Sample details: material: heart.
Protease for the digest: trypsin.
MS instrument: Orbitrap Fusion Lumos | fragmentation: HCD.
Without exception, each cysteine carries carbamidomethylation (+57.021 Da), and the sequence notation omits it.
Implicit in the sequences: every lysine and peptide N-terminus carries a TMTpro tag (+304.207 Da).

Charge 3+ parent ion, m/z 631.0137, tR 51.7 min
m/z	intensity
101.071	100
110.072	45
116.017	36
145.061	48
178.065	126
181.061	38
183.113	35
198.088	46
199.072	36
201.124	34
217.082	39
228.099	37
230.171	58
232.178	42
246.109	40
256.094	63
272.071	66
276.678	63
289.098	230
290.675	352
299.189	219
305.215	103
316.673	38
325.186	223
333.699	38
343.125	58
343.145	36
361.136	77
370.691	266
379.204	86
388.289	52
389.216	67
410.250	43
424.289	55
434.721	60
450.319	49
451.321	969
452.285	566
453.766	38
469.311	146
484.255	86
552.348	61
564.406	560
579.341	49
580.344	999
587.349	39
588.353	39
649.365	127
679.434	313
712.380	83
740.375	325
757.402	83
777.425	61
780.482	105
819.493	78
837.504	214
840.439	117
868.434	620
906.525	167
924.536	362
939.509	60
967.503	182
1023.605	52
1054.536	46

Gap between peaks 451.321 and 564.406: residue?
The interval measures 113.085 and matches leucine or isoleucine (L/I), residue mass 113.084.

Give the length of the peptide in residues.
The peptide is 11 residues long.

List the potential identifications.
1. FQCQVSGTDLK (99%)

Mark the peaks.
101.071: immonium Q
145.061: internal SG
199.072: internal TD-H2O
217.082: internal TD
228.099: internal SGT-H2O
246.109: internal SGT
289.098: internal QC
305.215: cleaved tag
361.136: internal SGTD
410.250: y5-H2O^2
424.289: a1
451.321: y1
452.285: b1
453.766: y6-H2O^2
552.348: a2
564.406: y2
580.344: b2
679.434: y3
712.380: a3
740.375: b3
780.482: y4
819.493: y5-H2O
837.504: y5
840.439: a4
868.434: b4
906.525: y6-H2O
924.536: y6
939.509: a5
967.503: b5
1023.605: y7
1054.536: b6

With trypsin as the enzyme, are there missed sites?
No site was missed.